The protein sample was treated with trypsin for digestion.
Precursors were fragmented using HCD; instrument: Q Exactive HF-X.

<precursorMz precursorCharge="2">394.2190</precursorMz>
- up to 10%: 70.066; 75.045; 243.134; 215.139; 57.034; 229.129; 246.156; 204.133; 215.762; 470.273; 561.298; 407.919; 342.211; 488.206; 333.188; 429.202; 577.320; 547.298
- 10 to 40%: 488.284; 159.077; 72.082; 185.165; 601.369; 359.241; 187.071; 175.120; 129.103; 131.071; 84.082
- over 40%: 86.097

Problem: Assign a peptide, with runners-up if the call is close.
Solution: DAIEIAR
Estimated confidence: firm

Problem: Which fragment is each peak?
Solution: y1 = 175.120, y2 = 246.156, y3 = 359.241, y4 = 488.284, y5 = 601.369, b2 = 187.071, b4 = 429.202, y2-NH3 = 229.129, y3-NH3 = 342.211, y4-H2O = 470.273, a2 = 159.077, int(IE-CO) = 215.139, int(IE) = 243.134, imm(L/I) = 86.097